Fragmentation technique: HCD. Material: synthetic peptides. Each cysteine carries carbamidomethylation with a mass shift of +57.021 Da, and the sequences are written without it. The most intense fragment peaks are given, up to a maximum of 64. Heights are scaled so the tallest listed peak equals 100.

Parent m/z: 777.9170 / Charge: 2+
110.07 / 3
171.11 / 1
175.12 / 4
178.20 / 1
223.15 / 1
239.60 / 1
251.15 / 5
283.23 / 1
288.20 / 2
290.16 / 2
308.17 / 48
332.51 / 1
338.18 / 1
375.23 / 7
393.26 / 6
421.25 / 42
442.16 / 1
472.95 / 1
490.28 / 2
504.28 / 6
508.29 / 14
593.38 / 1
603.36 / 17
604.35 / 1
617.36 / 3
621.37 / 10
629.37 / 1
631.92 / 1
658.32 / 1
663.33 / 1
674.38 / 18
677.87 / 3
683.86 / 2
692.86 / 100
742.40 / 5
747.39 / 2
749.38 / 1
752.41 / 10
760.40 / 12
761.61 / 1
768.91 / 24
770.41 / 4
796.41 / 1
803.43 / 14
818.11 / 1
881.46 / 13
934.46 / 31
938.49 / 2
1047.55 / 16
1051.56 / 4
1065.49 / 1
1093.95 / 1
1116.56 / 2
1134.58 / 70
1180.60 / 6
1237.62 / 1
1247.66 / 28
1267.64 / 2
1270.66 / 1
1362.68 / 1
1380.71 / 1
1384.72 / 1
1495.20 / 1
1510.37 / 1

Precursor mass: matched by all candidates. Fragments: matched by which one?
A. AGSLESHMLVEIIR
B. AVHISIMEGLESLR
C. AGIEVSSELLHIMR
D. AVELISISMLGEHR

Option B.

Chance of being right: 99%
Fragment assignments: imm. H at 110.07, b2 at 171.11, y1 at 175.12, internal-HI-CO at 223.15, internal-HI at 251.15, y2 at 288.20, b3-H2O at 290.16, b3 at 308.17, internal-HIS at 338.18, y3 at 375.23, a4 at 393.26, b4 at 421.25, b5-H2O at 490.28, y4 at 504.28, b5 at 508.29, a6 at 593.38, b6-H2O at 603.36, y5 at 617.36, b6 at 621.37, y6 at 674.38, y12-H2O^2+ at 683.86, y12^2+ at 692.86, y13^2+ at 742.40, b7 at 752.41, p-H2O^2+ at 768.91, y7 at 803.43, b8 at 881.46, y8 at 934.46, y9 at 1047.55, b10 at 1051.56, y10-H2O at 1116.56, y10 at 1134.58, b11 at 1180.60, y11 at 1247.66, b12 at 1267.64, b13 at 1380.71, y12 at 1384.72